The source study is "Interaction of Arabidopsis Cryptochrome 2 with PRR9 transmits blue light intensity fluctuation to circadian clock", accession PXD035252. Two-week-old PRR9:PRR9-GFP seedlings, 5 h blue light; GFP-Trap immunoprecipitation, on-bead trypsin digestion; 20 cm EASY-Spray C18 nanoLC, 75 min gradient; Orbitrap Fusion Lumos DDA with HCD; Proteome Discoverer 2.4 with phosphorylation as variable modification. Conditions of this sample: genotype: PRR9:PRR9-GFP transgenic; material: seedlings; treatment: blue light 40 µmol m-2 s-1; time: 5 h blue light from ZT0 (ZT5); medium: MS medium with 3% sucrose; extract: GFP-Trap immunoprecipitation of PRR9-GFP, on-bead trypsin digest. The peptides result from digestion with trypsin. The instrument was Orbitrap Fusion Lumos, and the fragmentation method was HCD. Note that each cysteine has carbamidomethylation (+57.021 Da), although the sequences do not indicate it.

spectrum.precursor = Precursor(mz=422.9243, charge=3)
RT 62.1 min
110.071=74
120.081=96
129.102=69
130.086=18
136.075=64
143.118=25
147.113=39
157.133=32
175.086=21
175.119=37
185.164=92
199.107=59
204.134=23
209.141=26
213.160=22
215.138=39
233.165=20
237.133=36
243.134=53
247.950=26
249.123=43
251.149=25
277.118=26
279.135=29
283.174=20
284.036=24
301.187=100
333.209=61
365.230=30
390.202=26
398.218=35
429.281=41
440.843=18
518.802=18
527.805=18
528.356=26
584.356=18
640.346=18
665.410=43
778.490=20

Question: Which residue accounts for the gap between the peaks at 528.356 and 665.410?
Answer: The gap amounts to 137.054; the matching residue is histidine (H) at residue mass 137.059.

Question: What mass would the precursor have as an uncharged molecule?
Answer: Neutral mass = 3 × (m/z − 1.00728) = 1265.751 Da.

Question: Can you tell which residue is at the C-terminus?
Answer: Residue: lysine (K).

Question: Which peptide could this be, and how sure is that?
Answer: {"VLEFLHVKPGK": "99%"}

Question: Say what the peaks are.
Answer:
110.071 → immonium H
120.081 → immonium F
129.102 → y1-H2O
130.086 → y1-NH3
147.113 → y1
185.164 → a2
204.134 → y2
209.141 → HV-CO internal
213.160 → b2
215.138 → LE-CO internal
237.133 → HV internal
243.134 → LE internal
249.123 → EF-CO internal
251.149 → LH internal
277.118 → EF internal
283.174 → y3-H2O
301.187 → y3
333.209 → y6 2+
365.230 → HVK internal
390.202 → LEF internal
398.218 → FLH internal
429.281 → y4
518.802 → y9-H2O 2+
527.805 → y9 2+
528.356 → y5
665.410 → y6
778.490 → y7

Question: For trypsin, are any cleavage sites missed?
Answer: Count: 0.